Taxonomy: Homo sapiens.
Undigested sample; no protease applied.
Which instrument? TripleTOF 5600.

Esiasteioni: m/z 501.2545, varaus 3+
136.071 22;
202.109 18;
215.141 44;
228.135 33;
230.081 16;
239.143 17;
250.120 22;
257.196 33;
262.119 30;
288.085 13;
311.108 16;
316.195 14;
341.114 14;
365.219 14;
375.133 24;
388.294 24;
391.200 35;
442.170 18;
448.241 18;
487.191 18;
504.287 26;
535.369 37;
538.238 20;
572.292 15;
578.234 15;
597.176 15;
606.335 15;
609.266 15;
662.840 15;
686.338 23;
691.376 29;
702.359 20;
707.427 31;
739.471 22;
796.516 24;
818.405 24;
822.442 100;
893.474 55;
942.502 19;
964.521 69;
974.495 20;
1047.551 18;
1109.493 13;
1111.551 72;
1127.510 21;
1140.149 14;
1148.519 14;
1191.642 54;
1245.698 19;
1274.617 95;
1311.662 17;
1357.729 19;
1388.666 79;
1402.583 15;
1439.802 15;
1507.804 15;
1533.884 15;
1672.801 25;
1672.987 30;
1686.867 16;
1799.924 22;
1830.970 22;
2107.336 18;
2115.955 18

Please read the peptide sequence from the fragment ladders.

Precursor neutral mass is 1500.742 Da (m/z 501.2545, charge state 3+).

y ions, from the C-terminus, starting at water plus a proton (19.018):
y? 388.294: +369.276 = an open gap
y? 535.369: +147.075 = F
y? 707.427: +172.058 = perhaps D + G (order unknown)
y? 822.442: +115.015 = D
y? 893.474: +71.032 = A
y? 964.521: +71.047 = A
y? 1111.551: +147.030 = M(+15.99)
y? 1274.617: +163.066 = Y
y? 1388.666: +114.049 = N
Whole peptide (MH+) minus the last y ion: 113.08 = L/I

Stepping through the b ions from the N-terminus, beginning from a proton (1.007):
b2 228.135: +227.128 = perhaps A + R, or L/I + N, or Q + V (order unknown)
b3 391.200: +163.065 = Y
b4 538.238: +147.038 = M(+15.99)
b5 609.266: +71.028 = A

These steps get as far as LNYM(+15.99)AAD[172.058 Da]F[369.276 Da], leaving the gaps open. Mass does not tell L from I, so L stands for either.

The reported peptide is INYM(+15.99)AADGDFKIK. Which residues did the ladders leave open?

172.058 = GD (calculated 172.048)
369.276 = KIK (calculated 369.274)
Total: 1500.728 Da calculated, 1500.742 Da from the precursor.

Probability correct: 99%
Assigned peaks:
- 228.135: b2
- 288.085: int(DGD)
- 311.108: int(YM(+15.99))
- 388.294: y3
- 391.200: b3
- 504.287: int(DFKI)
- 535.369: y4
- 538.238: b4
- 609.266: b5
- 707.427: y6
- 822.442: y7
- 893.474: y8
- 964.521: y9
- 1047.551: y10-CH4SO
- 1111.551: y10
- 1274.617: y11
- 1388.666: y12